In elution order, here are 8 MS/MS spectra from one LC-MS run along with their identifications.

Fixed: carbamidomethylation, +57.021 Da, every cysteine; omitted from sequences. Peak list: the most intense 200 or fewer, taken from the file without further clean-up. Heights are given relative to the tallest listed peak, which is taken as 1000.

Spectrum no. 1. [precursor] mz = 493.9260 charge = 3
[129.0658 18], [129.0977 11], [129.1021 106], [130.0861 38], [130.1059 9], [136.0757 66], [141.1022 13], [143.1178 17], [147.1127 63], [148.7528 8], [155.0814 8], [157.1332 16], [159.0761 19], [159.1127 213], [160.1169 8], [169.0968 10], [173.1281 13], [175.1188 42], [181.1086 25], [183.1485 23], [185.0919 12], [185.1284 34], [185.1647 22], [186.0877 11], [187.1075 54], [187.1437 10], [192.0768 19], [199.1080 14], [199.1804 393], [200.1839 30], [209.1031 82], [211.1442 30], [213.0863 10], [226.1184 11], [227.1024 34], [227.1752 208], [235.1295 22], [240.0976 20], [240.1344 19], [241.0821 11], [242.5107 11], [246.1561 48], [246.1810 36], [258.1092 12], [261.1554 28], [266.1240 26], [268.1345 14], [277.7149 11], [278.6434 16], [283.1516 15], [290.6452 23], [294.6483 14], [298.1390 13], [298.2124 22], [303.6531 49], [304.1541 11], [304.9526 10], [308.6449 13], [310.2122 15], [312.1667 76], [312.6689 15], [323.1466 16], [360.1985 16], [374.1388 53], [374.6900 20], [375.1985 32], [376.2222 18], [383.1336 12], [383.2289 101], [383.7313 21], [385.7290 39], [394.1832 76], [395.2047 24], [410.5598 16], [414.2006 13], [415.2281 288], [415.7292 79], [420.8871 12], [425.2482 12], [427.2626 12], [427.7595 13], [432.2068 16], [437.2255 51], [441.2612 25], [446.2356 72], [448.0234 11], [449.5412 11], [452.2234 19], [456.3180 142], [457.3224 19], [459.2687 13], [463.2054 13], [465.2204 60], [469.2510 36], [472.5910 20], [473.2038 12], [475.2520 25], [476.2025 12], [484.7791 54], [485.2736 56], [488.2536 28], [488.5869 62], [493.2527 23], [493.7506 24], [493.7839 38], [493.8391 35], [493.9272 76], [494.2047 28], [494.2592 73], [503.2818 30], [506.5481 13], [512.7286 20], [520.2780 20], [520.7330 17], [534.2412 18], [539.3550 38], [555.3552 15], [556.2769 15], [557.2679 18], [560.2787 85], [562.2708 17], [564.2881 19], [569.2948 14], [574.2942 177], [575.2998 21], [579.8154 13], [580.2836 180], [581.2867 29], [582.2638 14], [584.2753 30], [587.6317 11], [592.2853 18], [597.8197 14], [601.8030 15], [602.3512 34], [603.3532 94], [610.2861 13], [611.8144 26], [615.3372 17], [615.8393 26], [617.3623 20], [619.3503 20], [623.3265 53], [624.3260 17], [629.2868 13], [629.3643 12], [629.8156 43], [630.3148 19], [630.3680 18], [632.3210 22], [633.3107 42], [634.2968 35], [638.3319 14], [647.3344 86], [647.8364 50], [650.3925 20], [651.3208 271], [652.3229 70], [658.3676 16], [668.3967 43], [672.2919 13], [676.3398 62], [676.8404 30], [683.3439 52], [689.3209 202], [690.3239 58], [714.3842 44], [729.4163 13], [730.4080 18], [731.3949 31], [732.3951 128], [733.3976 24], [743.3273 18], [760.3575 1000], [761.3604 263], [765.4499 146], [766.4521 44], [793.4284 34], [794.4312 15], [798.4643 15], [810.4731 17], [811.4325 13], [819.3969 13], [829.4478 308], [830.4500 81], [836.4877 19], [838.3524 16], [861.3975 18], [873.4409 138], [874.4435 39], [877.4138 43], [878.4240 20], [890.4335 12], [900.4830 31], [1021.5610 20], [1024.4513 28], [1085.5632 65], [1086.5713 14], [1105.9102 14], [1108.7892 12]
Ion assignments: {"147.1127": "y1", "246.1810": "y2", "456.3180": "y4", "603.3532": "y5", "732.3951": "y6", "829.4478": "y7", "415.2281": "y7++", "900.4830": "y8", "1085.5632": "y10", "611.8144": "y11++", "647.3344": "y12++", "187.1075": "b2", "395.2047": "b4", "452.2234": "b5", "580.2836": "b6", "290.6452": "b6++", "651.3208": "b7", "374.6900": "b8++", "877.4138": "b9", "1024.4513": "b10", "512.7286": "b10++", "129.1021": "y1-H2O", "130.0861": "y1-NH3", "539.3550": "y5-CH4SO", "668.3967": "y6-CH4SO", "714.3842": "y6-H2O", "765.4499": "y7-CH4SO", "811.4325": "y7-H2O", "383.2289": "y7-CH4SO++", "836.4877": "y8-CH4SO", "1021.5610": "y10-CH4SO", "579.8154": "y11-CH4SO++", "615.3372": "y12-CH4SO++", "638.3319": "y12-H2O++", "169.0968": "b2-H2O", "240.1344": "b3-H2O", "562.2708": "b6-H2O", "633.3107": "b7-H2O", "634.2968": "b7-NH3", "159.1127": "a2", "623.3265": "a7", "472.5910": "precursor-CH4SO+++", "488.2536": "precursor-NH3+++", "493.9272": "precursor+++", "266.1240": "int AHG", "298.1390": "int APE", "310.2122": "int PLV", "323.1466": "int HGQ", "374.1388": "int PEM[Oxidation]", "394.1832": "int AHGQ", "584.2753": "int PEM[Oxidation]PL", "683.3439": "int PEM[Oxidation]PLV", "130.1059": "y1-H2O M+1", "160.1169": "a2 M+1", "383.7313": "y7-CH4SO++ M+1", "415.7292": "y7++ M+1", "457.3224": "y4 M+1", "494.2592": "precursor+++ M+1", "581.2867": "b6 M+1", "624.3260": "a7 M+1", "647.8364": "y12++ M+1", "652.3229": "b7 M+1", "733.3976": "y6 M+1", "766.4521": "y7-CH4SO M+1", "830.4500": "y7 M+1", "878.4240": "b9 M+1", "1086.5713": "y10 M+1"}
Leading candidate: SVAHGQAPEM[Oxidation]PLVK (confidence 0.99)
Mass error: +0.7 ppm | Observed mass: 1478.756 Da
Probable co-eluting peptide: LLADQAEAR/2 at m/z 493.77, with y1 175.1188, b2 227.1752, y2 246.1561, b3 298.2124, y3 375.1985, y4 446.2356, y5 574.2942, y6 689.3209, y7 760.3575, y8 873.4409

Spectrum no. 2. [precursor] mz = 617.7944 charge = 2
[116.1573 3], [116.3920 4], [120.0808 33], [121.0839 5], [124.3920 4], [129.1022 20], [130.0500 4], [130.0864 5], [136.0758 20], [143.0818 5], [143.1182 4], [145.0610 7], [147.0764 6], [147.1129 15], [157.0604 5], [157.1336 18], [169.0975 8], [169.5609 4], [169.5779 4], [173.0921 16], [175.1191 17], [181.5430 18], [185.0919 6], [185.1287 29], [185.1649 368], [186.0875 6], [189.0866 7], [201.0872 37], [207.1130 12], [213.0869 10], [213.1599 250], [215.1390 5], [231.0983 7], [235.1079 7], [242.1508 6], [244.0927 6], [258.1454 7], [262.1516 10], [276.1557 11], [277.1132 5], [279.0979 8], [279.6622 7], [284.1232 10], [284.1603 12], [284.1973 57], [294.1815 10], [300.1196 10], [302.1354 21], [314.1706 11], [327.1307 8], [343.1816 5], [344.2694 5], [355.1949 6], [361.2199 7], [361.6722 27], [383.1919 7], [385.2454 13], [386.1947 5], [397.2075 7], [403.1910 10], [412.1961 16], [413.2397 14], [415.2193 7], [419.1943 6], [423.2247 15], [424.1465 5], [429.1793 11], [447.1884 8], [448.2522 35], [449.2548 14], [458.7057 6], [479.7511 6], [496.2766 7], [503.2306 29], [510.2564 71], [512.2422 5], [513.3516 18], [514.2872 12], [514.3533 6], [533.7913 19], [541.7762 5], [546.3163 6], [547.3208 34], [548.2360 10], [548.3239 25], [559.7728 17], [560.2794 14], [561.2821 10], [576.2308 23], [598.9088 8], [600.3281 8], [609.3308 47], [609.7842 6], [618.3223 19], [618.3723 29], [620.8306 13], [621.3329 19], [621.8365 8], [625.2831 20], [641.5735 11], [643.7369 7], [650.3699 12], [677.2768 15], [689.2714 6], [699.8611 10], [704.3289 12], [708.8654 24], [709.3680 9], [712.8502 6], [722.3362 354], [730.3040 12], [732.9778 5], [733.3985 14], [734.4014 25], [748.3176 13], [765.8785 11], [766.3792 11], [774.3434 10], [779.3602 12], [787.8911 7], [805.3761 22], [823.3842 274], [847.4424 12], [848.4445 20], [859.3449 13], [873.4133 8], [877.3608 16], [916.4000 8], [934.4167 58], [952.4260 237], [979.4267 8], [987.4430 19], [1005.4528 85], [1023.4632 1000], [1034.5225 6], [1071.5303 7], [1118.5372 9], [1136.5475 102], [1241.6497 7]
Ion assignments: {"175.1191": "y1", "262.1516": "y2", "361.2199": "y3", "448.2522": "y4", "547.3208": "y5", "733.3985": "y6", "847.4424": "y7", "145.0610": "b2", "415.2193": "y7-H2O++", "449.2548": "y4 M+1", "548.3239": "y5 M+1"}
Leading candidate: SGDQNWVSVSR (confidence 0.90)
Mass error: +0.4 ppm | Observed mass: 1233.574 Da
Probable co-eluting peptide: VLAETPDSFEK/2 at m/z 618.31, with y1 147.1129, b2 213.1599, y2 276.1557, b3 284.1973, b4 413.2397, y3 423.2247, y4 510.2564, b5 514.2872, y5 625.2831, y6 722.3362, y7 823.3842, y8 952.4260, y9 1023.4632, y10 1136.5475

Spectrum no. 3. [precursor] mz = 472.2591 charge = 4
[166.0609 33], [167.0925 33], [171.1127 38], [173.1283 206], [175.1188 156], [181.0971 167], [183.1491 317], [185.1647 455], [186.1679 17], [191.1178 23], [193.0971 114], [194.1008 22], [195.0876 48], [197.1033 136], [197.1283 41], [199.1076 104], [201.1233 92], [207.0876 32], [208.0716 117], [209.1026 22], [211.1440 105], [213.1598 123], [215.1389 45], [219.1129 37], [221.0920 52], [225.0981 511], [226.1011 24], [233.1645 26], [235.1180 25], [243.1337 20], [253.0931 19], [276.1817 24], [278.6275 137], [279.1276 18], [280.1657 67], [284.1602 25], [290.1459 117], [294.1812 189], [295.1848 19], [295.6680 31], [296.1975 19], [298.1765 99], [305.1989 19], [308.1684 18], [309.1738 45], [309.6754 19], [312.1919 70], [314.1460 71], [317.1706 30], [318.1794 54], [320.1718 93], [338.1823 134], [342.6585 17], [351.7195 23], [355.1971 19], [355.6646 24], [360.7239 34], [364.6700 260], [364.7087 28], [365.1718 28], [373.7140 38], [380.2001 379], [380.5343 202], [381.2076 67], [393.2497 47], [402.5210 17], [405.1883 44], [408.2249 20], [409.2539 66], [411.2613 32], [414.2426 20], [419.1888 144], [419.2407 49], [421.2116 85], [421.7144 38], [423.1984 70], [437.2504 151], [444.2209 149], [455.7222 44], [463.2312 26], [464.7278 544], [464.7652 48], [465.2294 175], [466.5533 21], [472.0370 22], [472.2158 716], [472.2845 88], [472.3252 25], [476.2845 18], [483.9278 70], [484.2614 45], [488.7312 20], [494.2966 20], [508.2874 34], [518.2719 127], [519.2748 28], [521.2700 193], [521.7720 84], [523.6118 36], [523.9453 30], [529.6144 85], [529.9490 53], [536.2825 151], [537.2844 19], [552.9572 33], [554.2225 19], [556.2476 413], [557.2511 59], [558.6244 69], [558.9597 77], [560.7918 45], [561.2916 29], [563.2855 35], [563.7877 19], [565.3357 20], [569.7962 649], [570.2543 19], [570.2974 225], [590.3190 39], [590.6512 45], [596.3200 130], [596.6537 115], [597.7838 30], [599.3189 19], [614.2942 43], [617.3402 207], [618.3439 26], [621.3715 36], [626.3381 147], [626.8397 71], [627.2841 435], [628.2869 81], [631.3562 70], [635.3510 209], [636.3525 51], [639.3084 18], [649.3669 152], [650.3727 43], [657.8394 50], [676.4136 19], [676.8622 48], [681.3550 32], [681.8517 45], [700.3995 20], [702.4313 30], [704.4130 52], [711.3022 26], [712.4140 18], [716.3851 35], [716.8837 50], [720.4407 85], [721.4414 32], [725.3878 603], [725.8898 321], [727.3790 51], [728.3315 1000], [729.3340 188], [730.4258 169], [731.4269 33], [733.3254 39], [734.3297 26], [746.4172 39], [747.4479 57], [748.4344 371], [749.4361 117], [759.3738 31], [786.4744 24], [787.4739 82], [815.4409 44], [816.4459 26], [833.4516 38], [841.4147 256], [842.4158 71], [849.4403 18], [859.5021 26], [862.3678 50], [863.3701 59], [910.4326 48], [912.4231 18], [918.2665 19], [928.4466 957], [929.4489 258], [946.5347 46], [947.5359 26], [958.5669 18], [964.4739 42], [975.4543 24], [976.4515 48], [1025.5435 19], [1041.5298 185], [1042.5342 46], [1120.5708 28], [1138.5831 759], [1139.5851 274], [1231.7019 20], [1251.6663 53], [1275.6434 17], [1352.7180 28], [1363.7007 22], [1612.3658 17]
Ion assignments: {"175.1188": "y1", "290.1459": "y2", "419.1888": "y3", "556.2476": "y4", "278.6275": "y4++", "627.2841": "y5", "314.1460": "y5++", "728.3315": "y6", "364.6700": "y6++", "841.4147": "y7", "421.2116": "y7++", "928.4466": "y8", "464.7278": "y8++", "1041.5298": "y9", "521.2700": "y9++", "1138.5831": "y10", "569.7962": "y10++", "380.2001": "y10+++", "1251.6663": "y11", "626.3381": "y11++", "1352.7180": "y12", "676.8622": "y12++", "725.3878": "y13++", "483.9278": "y13+++", "529.6144": "y14+++", "558.6244": "y15+++", "596.3200": "y16+++", "213.1598": "b2", "437.2504": "b4", "635.3510": "b6", "318.1794": "b6++", "748.4344": "b7", "958.5669": "b9", "711.3022": "y6-NH3", "355.6646": "y6-H2O++", "910.4326": "y8-H2O", "455.7222": "y8-H2O++", "1120.5708": "y10-H2O", "560.7918": "y10-H2O++", "716.3851": "y13-H2O++", "419.2407": "b4-H2O", "617.3402": "b6-H2O", "309.1738": "b6-H2O++", "730.4258": "b7-H2O", "414.2426": "b8-H2O++", "621.3715": "b12-H2O++", "185.1647": "a2", "409.2539": "a4", "720.4407": "a7", "171.1127": "int PT-CO", "173.1283": "int IS-CO", "181.0971": "int PT-H2O", "183.1491": "int LP-CO", "197.1033": "int SH-CO", "197.1283": "int TL-H2O", "199.1076": "int PT", "201.1233": "int IS", "207.0876": "int SH-H2O", "209.1026": "int AH", "211.1440": "int LP", "215.1389": "int TL", "225.0981": "int SH", "235.1180": "int HP", "280.1657": "int PIS-H2O", "294.1812": "int PTL-H2O", "298.1765": "int PIS", "312.1919": "int PTL", "320.1718": "int ISH-H2O", "338.1823": "int ISH", "411.2613": "int LPIS", "423.1984": "int SHPT", "186.1679": "a2 M+1", "226.1011": "int SH M+1", "279.1276": "y4++ M+1", "295.1848": "int PTL-H2O M+1", "309.6754": "b6-H2O++ M+1", "365.1718": "y6++ M+1", "380.5343": "y10+++ M+1", "421.7144": "y7++ M+1", "465.2294": "y8++ M+1", "484.2614": "y13+++ M+1", "521.7720": "y9++ M+1", "529.9490": "y14+++ M+1", "557.2511": "y4 M+1", "558.9597": "y15+++ M+1", "561.2916": "y10-H2O++ M+1", "570.2974": "y10++ M+1", "596.6537": "y16+++ M+1", "618.3439": "b6-H2O M+1", "626.8397": "y11++ M+1", "628.2869": "y5 M+1", "636.3525": "b6 M+1", "716.8837": "y13-H2O++ M+1", "721.4414": "a7 M+1", "725.8898": "y13++ M+1", "729.3340": "y6 M+1", "731.4269": "b7-H2O M+1", "749.4361": "b7 M+1", "842.4158": "y7 M+1", "929.4489": "y8 M+1", "1042.5342": "y9 M+1", "1139.5851": "y10 M+1"}
Leading candidate: VISHPTLPISITAHEDR (confidence 0.99)
Mass error: +0.8 ppm | Observed mass: 1885.007 Da

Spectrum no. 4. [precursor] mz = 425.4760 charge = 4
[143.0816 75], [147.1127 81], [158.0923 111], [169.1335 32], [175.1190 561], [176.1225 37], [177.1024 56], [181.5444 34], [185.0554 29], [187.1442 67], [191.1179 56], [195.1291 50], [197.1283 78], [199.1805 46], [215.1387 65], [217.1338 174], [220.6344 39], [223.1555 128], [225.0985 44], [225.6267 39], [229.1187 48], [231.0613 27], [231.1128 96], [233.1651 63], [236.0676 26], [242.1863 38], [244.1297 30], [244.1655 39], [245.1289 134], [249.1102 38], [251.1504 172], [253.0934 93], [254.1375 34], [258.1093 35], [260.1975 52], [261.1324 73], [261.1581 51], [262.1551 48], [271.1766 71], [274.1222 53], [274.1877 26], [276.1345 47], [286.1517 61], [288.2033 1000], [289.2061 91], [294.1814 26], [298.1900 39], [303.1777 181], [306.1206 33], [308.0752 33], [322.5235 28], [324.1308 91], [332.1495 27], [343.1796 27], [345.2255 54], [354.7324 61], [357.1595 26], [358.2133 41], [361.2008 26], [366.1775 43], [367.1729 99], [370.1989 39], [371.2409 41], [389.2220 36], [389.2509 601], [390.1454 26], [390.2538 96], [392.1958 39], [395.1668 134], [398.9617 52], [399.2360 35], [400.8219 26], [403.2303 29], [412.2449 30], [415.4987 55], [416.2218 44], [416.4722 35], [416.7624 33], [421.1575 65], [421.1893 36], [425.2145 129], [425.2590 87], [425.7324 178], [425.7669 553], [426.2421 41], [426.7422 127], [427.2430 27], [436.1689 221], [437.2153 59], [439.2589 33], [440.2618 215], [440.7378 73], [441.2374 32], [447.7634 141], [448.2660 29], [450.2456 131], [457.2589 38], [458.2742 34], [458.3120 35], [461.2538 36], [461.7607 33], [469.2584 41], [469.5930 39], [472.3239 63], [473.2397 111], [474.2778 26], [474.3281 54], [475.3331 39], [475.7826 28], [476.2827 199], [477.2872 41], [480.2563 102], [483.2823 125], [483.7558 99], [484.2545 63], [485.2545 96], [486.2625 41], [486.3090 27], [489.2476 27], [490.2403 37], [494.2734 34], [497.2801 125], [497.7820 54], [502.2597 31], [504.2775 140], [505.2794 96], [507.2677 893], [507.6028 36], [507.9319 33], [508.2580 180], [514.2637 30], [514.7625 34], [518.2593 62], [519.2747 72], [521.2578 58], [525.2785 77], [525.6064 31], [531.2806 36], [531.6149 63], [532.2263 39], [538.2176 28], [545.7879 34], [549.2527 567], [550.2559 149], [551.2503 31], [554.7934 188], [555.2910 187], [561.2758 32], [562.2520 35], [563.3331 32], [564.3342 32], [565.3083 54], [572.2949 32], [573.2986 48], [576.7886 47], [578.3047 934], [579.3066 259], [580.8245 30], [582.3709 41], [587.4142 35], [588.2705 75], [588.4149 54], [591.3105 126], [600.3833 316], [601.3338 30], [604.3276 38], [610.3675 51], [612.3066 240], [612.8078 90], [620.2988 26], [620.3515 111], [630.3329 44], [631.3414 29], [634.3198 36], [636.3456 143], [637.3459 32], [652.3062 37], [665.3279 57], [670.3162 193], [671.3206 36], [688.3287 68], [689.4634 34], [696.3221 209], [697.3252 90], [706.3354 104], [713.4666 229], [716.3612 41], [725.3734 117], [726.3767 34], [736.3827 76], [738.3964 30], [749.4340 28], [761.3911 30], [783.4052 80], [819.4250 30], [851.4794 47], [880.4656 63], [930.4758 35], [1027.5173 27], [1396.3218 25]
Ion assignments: {"175.1190": "y1", "288.2033": "y2", "389.2509": "y3", "195.1291": "y3++", "476.2827": "y4", "591.3105": "y5", "706.3354": "y6", "819.4250": "y7", "361.2008": "y12++++", "143.0816": "b2", "258.1093": "b3", "395.1668": "b4", "636.3456": "b6", "880.4656": "b8", "440.7378": "b8++", "497.2801": "b9++", "554.7934": "b10++", "370.1989": "b10+++", "612.3066": "b11++", "158.0923": "y1-NH3", "271.1766": "y2-NH3", "371.2409": "y3-H2O", "458.2742": "y4-H2O", "573.2986": "y5-H2O", "688.3287": "y6-H2O", "490.2403": "b5-H2O", "545.7879": "b10-H2O++", "367.1729": "a4", "324.1308": "int ADH", "358.2133": "int PFL", "366.1775": "int DHL", "437.2153": "int ADHL", "473.2397": "int PFLD", "486.3090": "int LKPF", "494.2734": "int DHLK", "588.2705": "int PFLDD", "176.1225": "y1 M+1", "289.2061": "y2 M+1", "390.2538": "y3 M+1", "441.2374": "b8++ M+1", "477.2872": "y4 M+1", "497.7820": "b9++ M+1", "555.2910": "b10++ M+1", "612.8078": "b11++ M+1", "637.3459": "b6 M+1"}
Leading candidate: AADHLKPFLDDSTLR (confidence 0.99)
Mass error: +0.7 ppm | Observed mass: 1697.875 Da

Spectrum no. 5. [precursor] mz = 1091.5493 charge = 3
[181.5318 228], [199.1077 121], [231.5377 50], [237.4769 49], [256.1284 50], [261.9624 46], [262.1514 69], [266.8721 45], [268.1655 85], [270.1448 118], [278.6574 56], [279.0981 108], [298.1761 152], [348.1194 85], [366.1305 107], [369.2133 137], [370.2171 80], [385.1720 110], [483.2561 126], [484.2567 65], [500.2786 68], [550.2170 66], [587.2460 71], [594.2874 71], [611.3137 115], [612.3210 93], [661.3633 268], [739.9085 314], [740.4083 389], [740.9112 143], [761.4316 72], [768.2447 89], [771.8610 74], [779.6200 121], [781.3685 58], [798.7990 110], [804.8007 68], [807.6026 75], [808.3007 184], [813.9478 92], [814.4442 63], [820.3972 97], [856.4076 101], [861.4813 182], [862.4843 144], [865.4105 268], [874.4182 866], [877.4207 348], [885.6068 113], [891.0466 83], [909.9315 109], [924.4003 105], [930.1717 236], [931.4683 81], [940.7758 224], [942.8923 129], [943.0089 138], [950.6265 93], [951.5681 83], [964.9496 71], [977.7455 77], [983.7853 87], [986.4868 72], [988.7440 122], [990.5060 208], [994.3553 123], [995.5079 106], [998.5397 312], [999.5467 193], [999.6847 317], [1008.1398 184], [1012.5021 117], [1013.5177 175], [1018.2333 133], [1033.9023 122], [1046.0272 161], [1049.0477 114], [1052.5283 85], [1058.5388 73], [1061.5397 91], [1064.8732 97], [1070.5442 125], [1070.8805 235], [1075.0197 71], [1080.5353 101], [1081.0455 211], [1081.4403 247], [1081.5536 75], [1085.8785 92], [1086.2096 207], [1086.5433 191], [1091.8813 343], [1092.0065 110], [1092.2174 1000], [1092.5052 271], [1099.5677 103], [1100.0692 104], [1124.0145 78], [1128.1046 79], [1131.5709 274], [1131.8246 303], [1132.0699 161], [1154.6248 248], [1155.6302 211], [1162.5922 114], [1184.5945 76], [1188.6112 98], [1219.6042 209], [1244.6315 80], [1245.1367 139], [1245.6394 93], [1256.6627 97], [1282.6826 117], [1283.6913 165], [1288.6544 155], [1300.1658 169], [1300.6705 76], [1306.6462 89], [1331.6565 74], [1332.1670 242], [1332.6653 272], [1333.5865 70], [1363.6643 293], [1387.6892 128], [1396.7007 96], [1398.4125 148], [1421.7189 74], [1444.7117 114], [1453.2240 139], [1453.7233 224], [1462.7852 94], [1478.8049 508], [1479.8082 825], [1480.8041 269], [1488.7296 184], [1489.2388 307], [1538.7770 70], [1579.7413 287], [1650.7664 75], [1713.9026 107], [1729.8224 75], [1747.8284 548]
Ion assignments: {"262.1514": "y2", "661.3633": "y6", "861.4813": "y8", "998.5397": "y9", "1154.6248": "y11", "1282.6826": "y12", "1478.8049": "y14", "739.9085": "y14++", "1080.5353": "y20++", "1244.6315": "y23++", "1331.6565": "y25++", "199.1077": "b2", "298.1761": "b3", "369.2133": "b4", "483.2561": "b5", "611.3137": "b6", "1012.5021": "b10", "1184.5945": "b12", "1306.6462": "b25++", "594.2874": "b6-NH3", "1085.8785": "precursor-NH3+++", "484.2567": "b5 M+1", "612.3210": "b6 M+1", "740.4083": "y14++ M+1", "740.9112": "y14++ M+2", "862.4843": "y8 M+1", "999.5467": "y9 M+1", "1081.0455": "y20++ M+1", "1081.5536": "y20++ M+2", "1086.2096": "precursor-NH3+++ M+1", "1086.5433": "precursor-NH3+++ M+2", "1155.6302": "y11 M+1", "1245.1367": "y23++ M+1", "1245.6394": "y23++ M+2", "1283.6913": "y12 M+1", "1479.8082": "y14 M+1", "1480.8041": "y14 M+2"}
Leading candidate: TPVANQSSNLTATQM[Oxidation]SFPVQGVHTVAQTVSR (confidence 0.99)
Mass error: +0.2 ppm | Observed mass: 3271.626 Da

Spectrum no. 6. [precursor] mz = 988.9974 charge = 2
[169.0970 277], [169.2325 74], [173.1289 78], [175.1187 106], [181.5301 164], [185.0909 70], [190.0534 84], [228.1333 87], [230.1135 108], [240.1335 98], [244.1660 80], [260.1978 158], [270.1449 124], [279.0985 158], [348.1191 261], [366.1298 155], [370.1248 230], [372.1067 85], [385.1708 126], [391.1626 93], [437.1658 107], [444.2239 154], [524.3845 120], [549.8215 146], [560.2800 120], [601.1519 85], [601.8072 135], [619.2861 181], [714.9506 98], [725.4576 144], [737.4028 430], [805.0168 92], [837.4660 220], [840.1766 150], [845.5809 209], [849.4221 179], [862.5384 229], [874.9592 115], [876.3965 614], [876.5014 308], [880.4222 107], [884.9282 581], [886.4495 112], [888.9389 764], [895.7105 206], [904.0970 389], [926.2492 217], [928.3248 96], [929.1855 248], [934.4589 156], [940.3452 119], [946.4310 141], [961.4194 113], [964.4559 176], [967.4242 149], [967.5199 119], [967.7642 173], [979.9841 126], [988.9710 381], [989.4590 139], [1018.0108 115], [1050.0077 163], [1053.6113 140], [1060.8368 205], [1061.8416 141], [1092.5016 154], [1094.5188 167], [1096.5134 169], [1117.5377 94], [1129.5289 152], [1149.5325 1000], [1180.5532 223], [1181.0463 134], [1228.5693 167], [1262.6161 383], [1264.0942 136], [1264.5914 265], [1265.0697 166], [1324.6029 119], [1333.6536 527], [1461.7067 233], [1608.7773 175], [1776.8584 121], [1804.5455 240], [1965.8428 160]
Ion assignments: {"175.1187": "y1", "849.4221": "y7", "964.4559": "y8", "1092.5016": "y9", "1149.5325": "y10", "1262.6161": "y11", "1333.6536": "y12", "1461.7067": "y13", "1608.7773": "y14", "1776.8584": "y16", "888.9389": "y16++", "946.4310": "y8-H2O", "880.4222": "y16-NH3++", "173.1289": "a2", "979.9841": "precursor-H2O++", "444.2239": "int PAFQ"}
Leading candidate: SIPAFQALGQDCNTSLVR (confidence 0.99)
Mass error: +0.9 ppm | Observed mass: 1975.980 Da

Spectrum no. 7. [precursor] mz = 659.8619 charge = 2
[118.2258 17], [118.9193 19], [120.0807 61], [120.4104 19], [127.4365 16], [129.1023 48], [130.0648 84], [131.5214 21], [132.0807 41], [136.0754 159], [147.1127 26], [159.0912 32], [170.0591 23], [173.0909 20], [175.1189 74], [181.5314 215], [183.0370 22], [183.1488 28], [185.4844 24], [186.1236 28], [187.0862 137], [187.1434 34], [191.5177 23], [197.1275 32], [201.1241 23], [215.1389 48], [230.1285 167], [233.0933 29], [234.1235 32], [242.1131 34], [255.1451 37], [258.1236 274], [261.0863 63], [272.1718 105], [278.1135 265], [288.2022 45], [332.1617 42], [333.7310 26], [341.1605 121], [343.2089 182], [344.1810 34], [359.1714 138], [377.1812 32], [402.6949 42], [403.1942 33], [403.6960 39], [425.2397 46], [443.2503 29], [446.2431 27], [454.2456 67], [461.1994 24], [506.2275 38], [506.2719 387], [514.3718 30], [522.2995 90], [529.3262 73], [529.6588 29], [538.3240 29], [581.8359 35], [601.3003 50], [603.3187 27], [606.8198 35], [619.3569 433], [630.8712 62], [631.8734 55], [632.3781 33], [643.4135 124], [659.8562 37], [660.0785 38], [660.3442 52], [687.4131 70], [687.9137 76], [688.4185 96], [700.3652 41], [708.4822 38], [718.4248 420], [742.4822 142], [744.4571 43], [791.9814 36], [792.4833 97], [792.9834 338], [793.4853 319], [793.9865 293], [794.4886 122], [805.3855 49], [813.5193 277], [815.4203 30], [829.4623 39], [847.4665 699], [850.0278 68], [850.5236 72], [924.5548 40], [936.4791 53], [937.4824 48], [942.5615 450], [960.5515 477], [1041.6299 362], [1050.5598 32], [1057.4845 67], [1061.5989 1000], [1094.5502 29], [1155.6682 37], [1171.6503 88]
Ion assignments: {"175.1189": "y1", "272.1718": "y2", "343.2089": "y3", "506.2719": "y4", "619.3569": "y5", "718.4248": "y6", "847.4665": "y7", "960.5515": "y8", "1061.5989": "y9", "258.1236": "b2", "359.1714": "b3", "601.3003": "b5", "700.3652": "b6", "255.1451": "y2-NH3", "829.4623": "y7-H2O", "522.2995": "y9-H2O++", "341.1605": "b3-H2O", "454.2456": "b4-H2O", "230.1285": "a2", "187.1434": "int TL-CO", "197.1275": "int TL-H2O", "215.1389": "int TL", "332.1617": "int YAP", "344.1810": "int TLE", "443.2503": "int TLEV", "136.0754": "Y immonium", "159.0912": "W immonium"}
Leading candidate: AWTLEVLYAPR (confidence 0.99)
Mass error: +0.9 ppm | Observed mass: 1317.709 Da

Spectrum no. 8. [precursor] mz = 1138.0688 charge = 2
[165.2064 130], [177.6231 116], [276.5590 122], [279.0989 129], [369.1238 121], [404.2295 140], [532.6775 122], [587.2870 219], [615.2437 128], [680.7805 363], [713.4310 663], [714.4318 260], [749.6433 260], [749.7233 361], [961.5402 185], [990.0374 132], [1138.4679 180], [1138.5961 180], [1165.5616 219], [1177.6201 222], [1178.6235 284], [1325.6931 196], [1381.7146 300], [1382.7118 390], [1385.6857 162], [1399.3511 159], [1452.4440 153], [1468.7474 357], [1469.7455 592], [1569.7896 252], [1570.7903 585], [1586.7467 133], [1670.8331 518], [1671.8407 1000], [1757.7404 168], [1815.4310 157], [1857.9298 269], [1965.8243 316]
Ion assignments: {"713.4310": "y6", "961.5402": "y8", "1177.6201": "y10", "1381.7146": "y12", "1468.7474": "y13", "1569.7896": "y14", "1670.8331": "y15", "587.2870": "b6-H2O", "714.4318": "y6 M+1", "1178.6235": "y10 M+1", "1382.7118": "y12 M+1", "1469.7455": "y13 M+1", "1671.8407": "y15 M+1"}
Leading candidate: SLAM[Oxidation]SVTTSGFSEFTPQSILR (confidence 0.90)
Mass error: +1.3 ppm | Observed mass: 2274.123 Da

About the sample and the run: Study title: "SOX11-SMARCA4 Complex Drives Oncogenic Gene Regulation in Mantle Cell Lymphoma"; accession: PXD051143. The sample originates from Homo sapiens. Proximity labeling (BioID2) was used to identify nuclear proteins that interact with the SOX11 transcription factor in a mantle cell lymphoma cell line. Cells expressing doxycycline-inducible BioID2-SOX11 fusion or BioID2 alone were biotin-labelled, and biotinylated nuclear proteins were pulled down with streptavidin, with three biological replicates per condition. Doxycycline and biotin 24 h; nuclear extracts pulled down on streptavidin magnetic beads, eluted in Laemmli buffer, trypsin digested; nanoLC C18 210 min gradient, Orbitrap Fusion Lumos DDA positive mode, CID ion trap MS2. Sample details: strain: JVM2; material: nuclear protein extract; genotype: BioID2 only (control); treatment: doxycycline 0.1 ug/mL and biotin 50 uM; time: 24 h; extract: streptavidin pull-down of biotinylated proteins. Protease used: trypsin. Instrument used: Orbitrap Fusion Lumos. Fragmentation used: HCD.